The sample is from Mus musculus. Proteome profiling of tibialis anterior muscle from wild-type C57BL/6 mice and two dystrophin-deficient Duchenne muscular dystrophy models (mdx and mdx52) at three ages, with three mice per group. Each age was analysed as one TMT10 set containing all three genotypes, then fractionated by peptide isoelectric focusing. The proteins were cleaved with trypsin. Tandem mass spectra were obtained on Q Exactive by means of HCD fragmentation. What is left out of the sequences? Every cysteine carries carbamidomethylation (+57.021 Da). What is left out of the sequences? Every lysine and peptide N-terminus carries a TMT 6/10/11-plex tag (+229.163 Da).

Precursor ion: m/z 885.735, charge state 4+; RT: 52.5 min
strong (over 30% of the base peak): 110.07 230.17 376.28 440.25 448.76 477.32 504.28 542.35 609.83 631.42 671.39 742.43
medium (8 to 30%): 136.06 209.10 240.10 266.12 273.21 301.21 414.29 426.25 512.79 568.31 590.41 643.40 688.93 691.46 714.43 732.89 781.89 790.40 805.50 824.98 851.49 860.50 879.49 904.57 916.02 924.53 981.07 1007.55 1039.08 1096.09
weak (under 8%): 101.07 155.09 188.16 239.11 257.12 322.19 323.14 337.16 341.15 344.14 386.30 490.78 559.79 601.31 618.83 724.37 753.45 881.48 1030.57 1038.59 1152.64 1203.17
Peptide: ALQEAHQQTLDDLQAE[Methyl]EDKVNTLTK (0.75); alternatively ALQEAHQQTLDDLQAEE[Methyl]DKVNTLTK (0.15)
The fragments leave the site open.
Observed mass: 3538.911 Da
Fragment annotation for the leading candidate:
y1: 376.28
y2: 477.32
y3: 590.41
y4: 691.46
y5: 805.50
y6: 904.57
y7++: 631.42
y8++: 688.93
y9++: 753.45
y10++: 824.98
y11++: 860.50
y12++: 924.53
y13++: 981.07
y14++: 1038.59
y15++: 1096.09
y16++: 1152.64
y17++: 1203.17
b1: 301.21
b2: 414.29
b3: 542.35
b4: 671.39
b5: 742.43
b6: 879.49
b6++: 440.25
b7: 1007.55
b7++: 504.28
b8++: 568.31
b9++: 618.83
b11++: 732.89
b12++: 790.40
y11-H2O++: 851.49
y12-NH3++: 916.02
b8-NH3++: 559.79
b9-H2O++: 609.83
b11-NH3++: 724.37
b12-NH3++: 781.89
a1: 273.21
a2: 386.30
a4: 643.40
a5: 714.43
prec-NH3++++: 881.48
internal AH: 209.10
internal QQ: 257.12
internal HQ: 266.12
internal AHQ: 337.16
internal LDD: 344.14
immonium Q: 101.07
immonium H: 110.07
tag ion: 230.17
y14++ isotope: 1039.08